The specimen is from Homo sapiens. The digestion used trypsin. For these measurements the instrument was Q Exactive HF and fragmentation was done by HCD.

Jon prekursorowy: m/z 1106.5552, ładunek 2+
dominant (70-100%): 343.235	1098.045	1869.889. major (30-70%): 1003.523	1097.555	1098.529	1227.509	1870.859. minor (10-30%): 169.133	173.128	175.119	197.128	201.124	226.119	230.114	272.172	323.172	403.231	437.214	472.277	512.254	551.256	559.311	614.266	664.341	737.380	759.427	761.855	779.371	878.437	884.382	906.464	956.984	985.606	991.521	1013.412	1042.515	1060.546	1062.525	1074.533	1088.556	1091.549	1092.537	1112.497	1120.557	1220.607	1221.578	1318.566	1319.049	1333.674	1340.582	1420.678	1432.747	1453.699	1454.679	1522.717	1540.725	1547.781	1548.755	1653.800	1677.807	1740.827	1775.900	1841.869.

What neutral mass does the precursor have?
Multiplying (m/z − 1.00728) by 2 gives a neutral mass of 2211.096 Da.

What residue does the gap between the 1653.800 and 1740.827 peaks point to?
The residue matching the gap of 87.027 is serine (S), residue mass 87.032.

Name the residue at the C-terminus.
K, that is, lysine.

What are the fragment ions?
343.235 [y3 +PVK], 472.277 [y4 +E], 559.311 [y5 +S], 759.427 [y7 +SL], 985.606 [y9 +IL], 512.254 [b4], 884.382 [b7 +NEE], 1013.412 [b8 +E], 1112.497 [b9 +V], 1227.509 [b10 +D], 614.266 [b10^2], 1340.582 [b11 +I], 1453.699 [b12 +L], 1540.725 [b13 +S], 1653.800 [b14 +L], 1740.827 [b15 +S], 1869.889 [b16 +E], 906.464 [y16-H2O^2], 1522.717 [b13-H2O], 761.855 [b13-H2O^2], 1097.555 [p-H2O^2], 1098.045 [p-NH3^2], 169.133 [int PV-CO], 173.128 [int LS-CO], 197.128 [int PV], 201.124 [int LS]

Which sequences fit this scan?
1. REPENEEEVDILSLSEPVK - confident, 99%

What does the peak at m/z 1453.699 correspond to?
m/z: 1453.699 | Ion: b12 | Description: the first 12 residues (REPENEEEVDIL), charge 1+